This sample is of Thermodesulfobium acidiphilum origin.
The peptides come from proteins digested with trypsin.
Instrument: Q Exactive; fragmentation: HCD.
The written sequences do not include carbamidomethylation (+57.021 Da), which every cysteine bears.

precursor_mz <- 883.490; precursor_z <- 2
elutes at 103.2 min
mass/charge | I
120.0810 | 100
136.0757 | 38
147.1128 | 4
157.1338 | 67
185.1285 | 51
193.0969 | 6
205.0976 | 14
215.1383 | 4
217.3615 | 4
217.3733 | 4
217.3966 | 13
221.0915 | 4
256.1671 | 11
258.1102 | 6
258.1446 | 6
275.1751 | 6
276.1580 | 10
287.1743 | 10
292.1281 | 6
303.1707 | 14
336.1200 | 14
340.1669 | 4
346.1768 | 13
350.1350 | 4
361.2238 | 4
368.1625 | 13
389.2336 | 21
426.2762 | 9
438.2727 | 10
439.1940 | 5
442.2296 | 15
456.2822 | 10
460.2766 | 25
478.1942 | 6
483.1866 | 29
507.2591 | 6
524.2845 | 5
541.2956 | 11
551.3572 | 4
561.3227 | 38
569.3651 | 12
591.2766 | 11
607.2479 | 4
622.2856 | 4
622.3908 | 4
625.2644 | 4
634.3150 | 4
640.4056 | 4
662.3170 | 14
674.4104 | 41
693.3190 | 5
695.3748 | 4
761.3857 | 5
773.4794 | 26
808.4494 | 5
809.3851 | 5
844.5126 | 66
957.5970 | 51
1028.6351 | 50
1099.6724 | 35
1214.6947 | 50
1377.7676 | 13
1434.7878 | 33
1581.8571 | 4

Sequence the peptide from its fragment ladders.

The precursor sits at m/z 883.490 with charge 2+, so the neutral mass is 1764.965 Da.

y-ion ladder, read starting at the C-terminus, from H2O plus a proton (19.018):
y1 147.1128: +128.0950 = K
y2 276.1580: +129.0452 = E
y3 389.2336: +113.0756 = L/I
y4 460.2766: +71.0430 = A
y5 561.3227: +101.0461 = T
y6 674.4104: +113.0877 = L/I
y7 773.4794: +99.0690 = V
y8 844.5126: +71.0332 = A
y9 957.5970: +113.0844 = L/I
y10 1028.6351: +71.0381 = A
y11 1099.6724: +71.0373 = A
y12 1214.6947: +115.0223 = D
y14 1434.7878: +220.0931 = tentatively G + Y, order unknown
y15 1581.8571: +147.0693 = F
From the last y ion to the whole peptide (MH+): 184.12 = tentatively A + L/I, order unknown

b ladder (N-terminus first), start = proton (1.007):
b2 185.1285: +184.1212 = tentatively A + L/I, order unknown
b 809.3851: +624.2566 = a stretch that the mass alone does not identify

Sequence with mass gaps: <184.1212>F<220.0931>DAALAVLTALEK. Read L as L or I.

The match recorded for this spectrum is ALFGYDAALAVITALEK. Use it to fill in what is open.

- AL: calculated 184.121, observed 184.1212
- GY: calculated 220.085, observed 220.0931
The whole peptide comes to 1764.966 Da, against 1764.965 measured.

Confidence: 0.99
Interpreted peaks: immonium F 120.0810 | a2 157.1338 | y8 844.5126 | b2 185.1285 | y9 957.5970 | y12 1214.6947 | y10 1028.6351 | y6 674.4104 | y5 561.3227 | immonium Y 136.0757 | y11 1099.6724 | y14 1434.7878 | internal FGYD 483.1866 | y7 773.4794 | y4 460.2766 | y3 389.2336 | internal GYD 336.1200 | internal FG 205.0976 | internal FGY 368.1625 | internal AAL 256.1671 | y2 276.1580 | y2-H2O 258.1446 | internal DAA 258.1102 | internal GY-CO 193.0969 | b8 809.3851 | y1 147.1128 | y15 1581.8571 | internal YDA 350.1350 | internal GY 221.0915 | internal IT 215.1383